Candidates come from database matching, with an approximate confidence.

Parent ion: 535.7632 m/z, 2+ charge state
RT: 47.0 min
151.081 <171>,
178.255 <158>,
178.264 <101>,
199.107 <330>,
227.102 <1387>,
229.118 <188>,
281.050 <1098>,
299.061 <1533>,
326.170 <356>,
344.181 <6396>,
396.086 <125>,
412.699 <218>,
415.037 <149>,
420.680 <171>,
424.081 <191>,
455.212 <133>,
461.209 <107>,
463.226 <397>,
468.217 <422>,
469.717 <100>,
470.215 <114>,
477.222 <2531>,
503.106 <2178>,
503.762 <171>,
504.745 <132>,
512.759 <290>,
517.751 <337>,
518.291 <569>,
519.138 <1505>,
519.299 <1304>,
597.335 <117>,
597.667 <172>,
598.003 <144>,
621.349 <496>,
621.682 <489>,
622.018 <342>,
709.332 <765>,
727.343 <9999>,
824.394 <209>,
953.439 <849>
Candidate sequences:
1. LM(+15.99)DHTIPEV 90%
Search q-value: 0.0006; Measured neutral mass: 1069.512 Da; Order not fixed by the main ion series: L1-I6
Fragment matches:
727.343 → b6
344.181 → y3
477.222 → b8^2+
227.102 → internal-PE
953.439 → b8
709.332 → b6-H2O
468.217 → b8-H2O^2+
326.170 → y3-H2O
199.107 → internal-PE-CO
412.699 → b7^2+
824.394 → b7
229.118 → y2-H2O
503.762 → p-CH4SO^2+
470.215 → y8-H2O^2+

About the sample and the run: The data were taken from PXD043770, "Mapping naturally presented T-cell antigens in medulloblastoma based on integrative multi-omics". The biological source of the sample is Homo sapiens. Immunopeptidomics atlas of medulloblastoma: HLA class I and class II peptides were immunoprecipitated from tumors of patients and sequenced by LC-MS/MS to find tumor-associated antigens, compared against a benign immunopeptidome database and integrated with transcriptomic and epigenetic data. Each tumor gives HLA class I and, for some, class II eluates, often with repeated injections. A protease was not used on the sample before the peptides were measured. Setup: Orbitrap Fusion Lumos, CID.